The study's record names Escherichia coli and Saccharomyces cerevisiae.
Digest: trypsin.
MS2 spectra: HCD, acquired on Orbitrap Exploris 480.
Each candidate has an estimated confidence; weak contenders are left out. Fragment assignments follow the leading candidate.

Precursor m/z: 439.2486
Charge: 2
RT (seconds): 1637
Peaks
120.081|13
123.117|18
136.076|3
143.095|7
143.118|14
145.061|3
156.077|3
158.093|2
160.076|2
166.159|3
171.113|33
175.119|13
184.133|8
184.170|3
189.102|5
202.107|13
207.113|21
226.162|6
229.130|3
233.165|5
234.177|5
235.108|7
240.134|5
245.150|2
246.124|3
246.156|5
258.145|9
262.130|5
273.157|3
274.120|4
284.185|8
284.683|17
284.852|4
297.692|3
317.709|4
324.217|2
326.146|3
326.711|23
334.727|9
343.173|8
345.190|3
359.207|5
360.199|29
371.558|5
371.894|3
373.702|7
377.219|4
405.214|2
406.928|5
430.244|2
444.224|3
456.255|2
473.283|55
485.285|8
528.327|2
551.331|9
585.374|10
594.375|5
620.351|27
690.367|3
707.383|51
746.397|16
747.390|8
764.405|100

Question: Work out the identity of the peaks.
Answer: 175.119 y1 +R; 246.156 y2 +A; 360.199 y3 +N; 473.283 y4 +I; 620.351 y5 +F; 707.383 y6 +S; 764.405 y7 +G; 171.113 b2 +LG; 258.145 b3 +S; 405.214 b4 +F; 158.093 y1-NH3; 229.130 y2-NH3; 343.173 y3-NH3; 456.255 y4-NH3; 345.190 y6-H2O 2+; 746.397 y7-H2O; 373.702 y7-H2O 2+; 240.134 b3-H2O; 143.118 a2; 377.219 a4; 430.244 parent-H2O 2+; 145.061 GS internal; 207.113 SF-CO internal; 235.108 SF internal; 120.081 F immonium

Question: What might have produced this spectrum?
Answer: LGSFINAR
How sure: firm

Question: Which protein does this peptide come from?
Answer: UDP-N-acetylmuramate--L-alanyl-gamma-D-glutamyl-meso-2,6-diaminoheptandioate ligase (mpl, P37773, Escherichia coli), residues 305 to 312.

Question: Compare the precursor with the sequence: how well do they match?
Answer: Expected m/z 439.2482; deviation +1.0 ppm.

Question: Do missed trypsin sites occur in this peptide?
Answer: None.